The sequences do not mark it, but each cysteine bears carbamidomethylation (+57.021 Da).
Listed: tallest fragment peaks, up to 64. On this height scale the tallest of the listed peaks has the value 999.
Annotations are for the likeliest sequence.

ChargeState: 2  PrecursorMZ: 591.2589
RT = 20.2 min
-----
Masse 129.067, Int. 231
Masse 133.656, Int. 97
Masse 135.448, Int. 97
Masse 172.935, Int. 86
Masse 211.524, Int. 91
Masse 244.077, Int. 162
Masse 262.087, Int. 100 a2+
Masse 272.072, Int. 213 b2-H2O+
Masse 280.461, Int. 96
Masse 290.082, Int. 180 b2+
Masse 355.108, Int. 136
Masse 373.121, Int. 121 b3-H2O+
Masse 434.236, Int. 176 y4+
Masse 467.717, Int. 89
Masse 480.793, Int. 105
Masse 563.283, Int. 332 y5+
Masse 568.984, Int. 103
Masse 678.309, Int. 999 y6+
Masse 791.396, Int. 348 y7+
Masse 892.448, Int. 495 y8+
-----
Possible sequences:
1. ECTIDETTGR - near certain, 99%
Modifications: only the fixed ones
Formula: C45H76N14O21S
Cleavages seen: 5 of 9
Source protein: Protein 4.1 homolog isoform X1 (LOC113494423, A0A7E5VJS5)
Taxon: Trichoplusia ni
Measured neutral mass: 1180.503 Da

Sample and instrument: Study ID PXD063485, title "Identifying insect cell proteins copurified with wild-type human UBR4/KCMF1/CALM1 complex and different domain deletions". Organism(s): Trichoplusia ni. Peptides were produced with trypsin as the protease. Fragmentation by HCD; spectra measured on Orbitrap Exploris 480.